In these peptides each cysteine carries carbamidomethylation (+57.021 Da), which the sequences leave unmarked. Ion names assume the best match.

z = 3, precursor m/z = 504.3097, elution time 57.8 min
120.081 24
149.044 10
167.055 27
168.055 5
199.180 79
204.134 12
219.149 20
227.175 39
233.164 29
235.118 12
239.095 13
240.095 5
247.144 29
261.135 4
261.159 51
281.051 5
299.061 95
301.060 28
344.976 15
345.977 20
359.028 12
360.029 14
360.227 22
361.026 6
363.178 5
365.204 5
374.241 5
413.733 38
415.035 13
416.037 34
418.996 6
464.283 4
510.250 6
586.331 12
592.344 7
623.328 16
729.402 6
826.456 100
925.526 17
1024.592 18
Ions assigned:
* 204.13 = y(2) +GK
* 464.28 = y(4) +FI
* 592.34 = y(5) +Q
* 729.40 = y(6) +H
* 365.20 = y(6)^2+
* 826.46 = y(7) +P
* 413.73 = y(7)^2+
* 925.53 = y(8) +V
* 1024.59 = y(9) +V
* 586.33 = y(10)^2+ +F
* 227.18 = b(2) +IL
* 199.18 = a(2)
* 219.15 = FV-CO internal
* 233.16 = IF-CO internal
* 235.12 = PH internal
* 247.14 = FV internal
* 261.16 = IF internal
* 360.23 = IFV internal
* 363.18 = PHQ internal
* 374.24 = LIF internal
* 623.33 = PHQFI internal
* 120.08 = immonium F
Putative IDs:
* ILIFVVPHQFIGK (confidence 99%)
Precursor error: +0.1 ppm | Intensity explained: 63% | Organism: Homo sapiens | Neutral mass: 1509.907 Da

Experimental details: Species: Homo sapiens. Dissociation method: HCD.